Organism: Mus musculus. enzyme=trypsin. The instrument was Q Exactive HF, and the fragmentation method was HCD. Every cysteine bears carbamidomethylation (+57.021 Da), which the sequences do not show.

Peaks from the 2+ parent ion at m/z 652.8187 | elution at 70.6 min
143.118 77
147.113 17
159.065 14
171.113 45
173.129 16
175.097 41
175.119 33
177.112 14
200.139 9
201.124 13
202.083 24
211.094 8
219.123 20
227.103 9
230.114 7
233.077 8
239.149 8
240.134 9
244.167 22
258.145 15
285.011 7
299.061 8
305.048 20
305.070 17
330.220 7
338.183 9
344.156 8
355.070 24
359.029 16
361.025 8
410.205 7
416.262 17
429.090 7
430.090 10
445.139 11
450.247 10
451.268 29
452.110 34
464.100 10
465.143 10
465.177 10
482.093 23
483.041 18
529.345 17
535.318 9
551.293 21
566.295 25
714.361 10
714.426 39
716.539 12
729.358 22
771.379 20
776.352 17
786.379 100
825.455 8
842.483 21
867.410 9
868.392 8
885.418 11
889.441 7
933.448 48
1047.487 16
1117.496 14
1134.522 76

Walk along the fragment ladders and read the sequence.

The precursor at m/z 652.8187, charge 2+, has a neutral mass of 1303.623 Da.

The y ladder begins at 19.018 (water plus a proton) and is read from the C-terminus:
y1 175.119: +156.101 = R
y2 338.183: +163.064 = Y
y3 451.268: +113.085 = L/I
y4 566.295: +115.027 = D
y5 729.358: +163.063 = Y
y6 786.379: +57.021 = G
y7 933.448: +147.069 = F
y8 1047.487: +114.039 = N
y9 1134.522: +87.035 = S
Delta (MH+ - last y): 170.11 = tentatively A + V, or G + L/I, order unknown

With a proton (1.007) as the starting point, the b ladder from the N-terminus reads:
b2 171.113: +170.106 = tentatively A + V, or G + L/I, order unknown
b3 258.145: +87.032 = S

Sequence with mass gaps: [170.106]SNFGYDLYR. Each L may be isoleucine.

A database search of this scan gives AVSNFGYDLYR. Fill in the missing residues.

The gap of 170.106 is AV, calculated 170.106.
The peptide's calculated mass is 1303.620 Da.

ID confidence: almost certain
Assigned peaks: 786.38 y6, 143.12 a2, 1134.52 y9, 933.45 y7, 171.11 b2, 175.12 y1, 451.27 y3, 566.30 y4, 202.08 int(SN), 729.36 y5, 1047.49 y8, 258.15 b3, 1117.50 y9-NH3, 240.13 b3-H2O, 338.18 y2